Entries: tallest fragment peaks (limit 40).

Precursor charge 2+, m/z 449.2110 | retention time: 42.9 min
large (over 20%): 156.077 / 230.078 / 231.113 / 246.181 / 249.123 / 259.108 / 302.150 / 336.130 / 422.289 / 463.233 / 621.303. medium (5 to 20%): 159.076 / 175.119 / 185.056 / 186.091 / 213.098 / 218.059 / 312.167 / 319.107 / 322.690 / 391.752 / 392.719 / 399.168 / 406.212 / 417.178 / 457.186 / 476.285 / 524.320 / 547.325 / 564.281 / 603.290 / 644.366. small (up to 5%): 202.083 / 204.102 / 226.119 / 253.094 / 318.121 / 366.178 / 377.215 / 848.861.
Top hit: EFGTGC[Carbamidomethyl]VK
Confidence: firm
Close rivals: -
Calculated mass: 896.4062 Da | Mass error: +1.4 ppm | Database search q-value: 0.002 | Species: Pseudomonas aeruginosa | Precursor neutral mass: 896.407 Da
Annotated peaks:
m/z 246.181: y2
m/z 406.212: y3
m/z 463.233: y4
m/z 564.281: y5
m/z 621.303: y6
m/z 603.290: y6-H2O
m/z 302.150: y6-H2O++
m/z 259.108: b2-H2O
m/z 417.178: b4-H2O
m/z 249.123: a2
m/z 159.076: int GT
m/z 218.059: int GC[Carbamidomethyl]
m/z 319.107: int TGC[Carbamidomethyl]

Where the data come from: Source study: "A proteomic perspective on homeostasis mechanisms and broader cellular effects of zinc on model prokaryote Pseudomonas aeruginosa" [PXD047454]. In terms of species, the sample is from Pseudomonas aeruginosa PAO1. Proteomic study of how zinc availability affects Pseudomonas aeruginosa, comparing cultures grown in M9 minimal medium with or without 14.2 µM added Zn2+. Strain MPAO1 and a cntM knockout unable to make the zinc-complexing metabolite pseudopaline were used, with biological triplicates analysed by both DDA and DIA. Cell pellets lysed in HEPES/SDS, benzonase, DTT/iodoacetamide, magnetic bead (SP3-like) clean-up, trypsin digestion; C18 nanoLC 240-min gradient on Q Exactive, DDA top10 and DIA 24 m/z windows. The sample: material: cells; medium: M9 minimal medium; time: 16 h (mid-log phase). Enzyme: trypsin. The instrument in this experiment was Q Exactive.